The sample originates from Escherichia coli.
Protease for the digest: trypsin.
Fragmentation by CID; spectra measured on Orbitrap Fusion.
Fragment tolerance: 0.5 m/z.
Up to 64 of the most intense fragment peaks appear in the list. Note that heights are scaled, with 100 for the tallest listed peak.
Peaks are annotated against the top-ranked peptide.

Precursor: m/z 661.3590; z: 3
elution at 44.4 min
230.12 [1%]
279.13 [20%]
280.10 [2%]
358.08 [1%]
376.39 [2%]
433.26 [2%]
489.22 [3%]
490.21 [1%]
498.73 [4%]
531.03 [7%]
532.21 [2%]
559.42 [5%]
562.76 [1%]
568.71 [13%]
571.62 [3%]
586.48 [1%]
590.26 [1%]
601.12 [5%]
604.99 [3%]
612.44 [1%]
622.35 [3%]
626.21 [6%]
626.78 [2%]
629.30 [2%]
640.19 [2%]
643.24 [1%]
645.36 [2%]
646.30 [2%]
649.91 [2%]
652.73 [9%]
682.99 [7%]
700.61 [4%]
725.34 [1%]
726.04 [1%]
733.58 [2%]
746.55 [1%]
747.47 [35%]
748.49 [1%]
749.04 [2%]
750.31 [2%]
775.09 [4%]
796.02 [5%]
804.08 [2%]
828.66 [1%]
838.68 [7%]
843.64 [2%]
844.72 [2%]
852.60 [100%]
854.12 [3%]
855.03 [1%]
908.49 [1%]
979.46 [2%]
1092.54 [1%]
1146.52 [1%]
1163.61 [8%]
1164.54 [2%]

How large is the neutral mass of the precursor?
First m/z − 1.00728, then × 3: 1981.055 Da.

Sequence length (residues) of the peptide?
Peptide length = 15 residues.

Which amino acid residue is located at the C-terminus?
That is tyrosine (Y).

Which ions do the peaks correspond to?
m/z 852.60: b13(2+)
m/z 747.47: b11(2+)
m/z 279.13: y2
m/z 568.71: b13(3+)
m/z 796.02: b12(2+)
m/z 489.22: y4
m/z 843.64: b13-H2O(2+)
m/z 490.21: y4+i

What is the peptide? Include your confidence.
(tmt)-VRDDANTLHIEPLPY
Est. probability: 99%

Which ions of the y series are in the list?
y2 and y4.

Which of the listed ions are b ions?
b11, b12 and b13.

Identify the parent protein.
tRNA-modifying protein YgfZ (ygfZ, P0ADE8), residues 308 to 322.

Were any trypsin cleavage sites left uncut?
The count is 1, after R2.